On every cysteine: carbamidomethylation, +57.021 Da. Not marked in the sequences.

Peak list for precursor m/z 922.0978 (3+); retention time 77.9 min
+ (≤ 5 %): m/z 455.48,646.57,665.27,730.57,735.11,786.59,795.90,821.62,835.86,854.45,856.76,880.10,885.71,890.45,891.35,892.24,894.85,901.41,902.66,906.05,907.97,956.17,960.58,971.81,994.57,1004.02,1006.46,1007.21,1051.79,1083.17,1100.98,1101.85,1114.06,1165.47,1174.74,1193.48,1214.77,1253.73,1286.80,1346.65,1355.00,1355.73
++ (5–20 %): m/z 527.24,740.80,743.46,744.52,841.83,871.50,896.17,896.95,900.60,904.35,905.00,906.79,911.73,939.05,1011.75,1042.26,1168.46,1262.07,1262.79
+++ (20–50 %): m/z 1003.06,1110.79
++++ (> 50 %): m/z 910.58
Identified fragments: 743.46 = y6 | 871.50 = y7 | 1006.46 = y17 2+ | 1042.26 = y18 2+ | 1110.79 = y19 2+ | 740.80 = y19 3+ | 1262.07 = y22 2+ | 1346.65 = b12 | 795.90 = b14 2+ | 527.24 = b5-H2O | 744.52 = y6 iso1
Possible identities:
  QLGMDHALEEALMLSSEQPPLNFR with a potassium ion in place of a proton (+37.956 Da); the site is not settled (good)
Protein's organism: Trypanosoma brucei | Measured neutral mass: 2763.272 Da

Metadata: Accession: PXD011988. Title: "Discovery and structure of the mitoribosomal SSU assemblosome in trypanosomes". The biological material was derived from Trypanosoma brucei brucei TREU927. Recorded for this sample: strain: TREU927; material: affinity-purified mitoribosomal small subunit assembly intermediate. The protease used was trypsin. Mass spectrometer: LTQ Orbitrap Elite. The fragment scans are low resolution (about ±0.5 m/z).